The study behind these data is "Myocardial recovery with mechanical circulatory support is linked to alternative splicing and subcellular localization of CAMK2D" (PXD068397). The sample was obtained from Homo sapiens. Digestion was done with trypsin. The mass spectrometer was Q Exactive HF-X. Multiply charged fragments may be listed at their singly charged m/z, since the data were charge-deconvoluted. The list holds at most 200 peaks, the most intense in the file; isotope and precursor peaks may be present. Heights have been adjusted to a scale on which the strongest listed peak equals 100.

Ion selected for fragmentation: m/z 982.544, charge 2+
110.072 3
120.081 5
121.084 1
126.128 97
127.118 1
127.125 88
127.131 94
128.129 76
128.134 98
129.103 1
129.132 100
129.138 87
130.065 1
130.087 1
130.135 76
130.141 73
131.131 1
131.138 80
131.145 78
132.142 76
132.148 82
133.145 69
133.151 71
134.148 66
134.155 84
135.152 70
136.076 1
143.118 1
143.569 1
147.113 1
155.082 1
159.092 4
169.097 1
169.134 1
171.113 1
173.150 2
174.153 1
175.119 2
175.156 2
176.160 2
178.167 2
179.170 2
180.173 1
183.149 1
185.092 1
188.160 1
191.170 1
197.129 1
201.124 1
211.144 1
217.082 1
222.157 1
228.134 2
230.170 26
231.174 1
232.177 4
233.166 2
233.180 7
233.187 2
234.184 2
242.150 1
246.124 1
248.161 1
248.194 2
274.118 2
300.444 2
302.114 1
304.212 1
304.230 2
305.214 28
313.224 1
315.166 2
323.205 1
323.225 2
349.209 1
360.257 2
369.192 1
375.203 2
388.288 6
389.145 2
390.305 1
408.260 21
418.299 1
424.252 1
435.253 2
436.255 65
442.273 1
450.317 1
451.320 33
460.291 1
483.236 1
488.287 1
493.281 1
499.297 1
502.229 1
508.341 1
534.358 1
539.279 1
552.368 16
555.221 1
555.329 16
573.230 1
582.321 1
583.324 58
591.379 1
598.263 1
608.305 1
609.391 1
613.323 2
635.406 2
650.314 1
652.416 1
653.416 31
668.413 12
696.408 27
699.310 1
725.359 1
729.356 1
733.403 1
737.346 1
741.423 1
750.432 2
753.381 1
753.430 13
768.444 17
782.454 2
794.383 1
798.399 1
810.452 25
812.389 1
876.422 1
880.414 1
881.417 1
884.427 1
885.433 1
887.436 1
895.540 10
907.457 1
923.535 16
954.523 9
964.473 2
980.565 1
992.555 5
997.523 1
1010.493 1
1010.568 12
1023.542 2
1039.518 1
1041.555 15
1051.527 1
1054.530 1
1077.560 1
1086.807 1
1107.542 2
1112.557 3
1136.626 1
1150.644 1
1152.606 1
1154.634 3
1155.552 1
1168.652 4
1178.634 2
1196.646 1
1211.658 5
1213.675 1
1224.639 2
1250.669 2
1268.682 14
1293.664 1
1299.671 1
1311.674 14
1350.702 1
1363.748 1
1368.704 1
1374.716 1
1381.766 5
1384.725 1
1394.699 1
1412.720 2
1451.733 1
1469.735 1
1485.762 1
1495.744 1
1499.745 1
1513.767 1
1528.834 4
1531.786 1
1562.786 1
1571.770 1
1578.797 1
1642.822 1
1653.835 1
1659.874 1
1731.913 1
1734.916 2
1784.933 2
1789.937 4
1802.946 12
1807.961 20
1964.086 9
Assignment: [TMTpro]-MFIGGLSWDTTK[TMTpro], probability 0.99
Modified residues: a TMTpro tag on the N-terminus and a TMTpro tag on K12
Formula: C78[13C]14H144N16[15N]4O24S
Share of listed intensity explained: 91%
Bond coverage: 11 of 11
Protein's organism: Homo sapiens
Order taken from the database: none
Labelled peaks: 451.320 (y1); 552.368 (y2); 653.416 (y3); 768.444 (y4); 954.523 (y5); 1041.555 (y6); 1154.634 (y7); 1211.658 (y8); 1268.682 (y9); 1381.766 (y10); 1528.834 (y11); 436.255 (b1); 583.324 (b2); 696.408 (b3); 753.430 (b4); 810.452 (b5); 923.535 (b6); 1010.568 (b7); 1196.646 (b8); 1311.674 (b9); 1412.720 (b10); 1513.767 (b11); 534.358 (y2-H2O); 635.406 (y3-H2O); 750.432 (y4-H2O); 1023.542 (y6-H2O); 1136.626 (y7-H2O); 1250.669 (y9-H2O); 1363.748 (y10-H2O); 992.555 (b7-H2O); 1178.634 (b8-H2O); 1293.664 (b9-H2O); 1394.699 (b10-H2O); 408.260 (a1); 555.329 (a2); 668.413 (a3); 782.454 (a5); 895.540 (a6); 1168.652 (a8); 1384.725 (a10); 1964.086 (precursor); 143.118 (int(IG-CO)); 171.113 (int(IG)); 201.124 (int(LS)); 217.082 (int(DT)); 228.134 (int(IGG)); 246.124 (int(SW-CO)); 274.118 (int(SW)); 302.114 (int(WD)); 315.166 (int(GGLS)); 375.203 (int(FIGG)); 389.145 (int(SWD)); 502.229 (int(LSWD)); 120.081 (immonium F); 159.092 (immonium W); 305.214 (intact tag); 126.128 (reporter); 127.125 (reporter); 127.131 (reporter); 128.129 (reporter); 128.134 (reporter); 129.132 (reporter); 129.138 (reporter); 130.135 (reporter); 130.141 (reporter); 131.131 (reporter); 131.138 (reporter); 131.145 (reporter); 132.142 (reporter); 132.148 (reporter); 133.145 (reporter); 133.151 (reporter); 134.148 (reporter); 134.155 (reporter); 135.152 (reporter); 121.084 (immonium F isotope)